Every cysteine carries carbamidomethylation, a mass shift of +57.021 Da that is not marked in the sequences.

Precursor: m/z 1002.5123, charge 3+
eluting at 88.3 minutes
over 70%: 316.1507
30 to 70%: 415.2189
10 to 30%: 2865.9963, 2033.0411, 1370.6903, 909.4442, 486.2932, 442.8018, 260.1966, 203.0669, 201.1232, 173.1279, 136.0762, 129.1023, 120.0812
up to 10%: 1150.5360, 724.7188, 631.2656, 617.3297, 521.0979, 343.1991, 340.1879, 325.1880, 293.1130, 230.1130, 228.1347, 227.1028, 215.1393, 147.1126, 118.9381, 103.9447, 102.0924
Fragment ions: {"147.1126": "y_1 +K", "260.1966": "y_2 +I", "486.2932": "y_4 +PE", "617.3297": "y_5 +M", "909.4442": "y_7 +YE", "1370.6903": "y_11", "203.0669": "b_2 +SD", "316.1507": "b_3 +I", "415.2189": "b_4 +V", "129.1023": "y_1-H2O", "173.1279": "int LS-CO", "201.1232": "int LS", "215.1393": "int TL", "227.1028": "int PE", "230.1130": "int QT", "293.1130": "int YE", "325.1880": "int IQT-H2O", "340.1879": "int PEI", "343.1991": "int IQT", "120.0812": "immonium F", "136.0762": "immonium Y"}
Candidate: SDIVIQTLSSYEEAVSVFKYEMPEIK, 0.90
PTMs: none | Molecular formula: C136H213N29O45S | Explained intensity: 80% | Backbone bonds with an ion: 9 of 25 | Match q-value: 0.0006 | Protein: Cyclic nucleotide-binding domain protein (FUT82_04460, A0A0B7GSZ0) | Measured neutral mass: 3004.515 Da

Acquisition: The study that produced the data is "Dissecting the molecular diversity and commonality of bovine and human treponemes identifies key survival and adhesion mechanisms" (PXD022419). Experimental condition: material: cell pellet. Proteins were cut into peptides with trypsin. Tandem mass spectra were obtained on Q Exactive.